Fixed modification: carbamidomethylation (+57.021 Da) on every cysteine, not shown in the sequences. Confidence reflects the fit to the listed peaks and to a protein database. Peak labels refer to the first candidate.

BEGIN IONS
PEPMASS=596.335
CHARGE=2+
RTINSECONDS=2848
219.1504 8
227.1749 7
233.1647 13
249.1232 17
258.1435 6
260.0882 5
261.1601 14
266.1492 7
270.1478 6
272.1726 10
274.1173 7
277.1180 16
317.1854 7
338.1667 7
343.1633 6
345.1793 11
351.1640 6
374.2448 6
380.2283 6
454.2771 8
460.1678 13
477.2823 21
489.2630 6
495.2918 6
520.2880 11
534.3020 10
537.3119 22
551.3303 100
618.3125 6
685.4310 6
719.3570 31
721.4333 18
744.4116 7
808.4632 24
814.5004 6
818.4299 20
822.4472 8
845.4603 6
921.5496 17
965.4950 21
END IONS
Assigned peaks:
* 489.2630 = y4
* 618.3125 = y5 +E
* 719.3570 = y6 +T
* 818.4299 = y7 +V
* 965.4950 = y8 +F
* 227.1749 = b2 +LL
* 374.2448 = b3 +F
Peptide matches: {"LLFVTENDIK": 0.99}
Elemental formula: C55H90N12O17; Theoretical neutral mass: 1190.6547 Da; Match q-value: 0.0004; Observed mass: 1190.655 Da

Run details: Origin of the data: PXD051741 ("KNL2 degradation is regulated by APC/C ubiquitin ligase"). The sample derives from Arabidopsis thaliana. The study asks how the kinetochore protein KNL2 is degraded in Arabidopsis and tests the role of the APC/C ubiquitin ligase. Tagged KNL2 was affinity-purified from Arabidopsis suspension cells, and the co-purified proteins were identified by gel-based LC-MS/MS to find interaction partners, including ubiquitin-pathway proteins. Sample details: extract: IgG bead affinity purification, in-gel tryptic digest. Digest: trypsin. Run on maXis.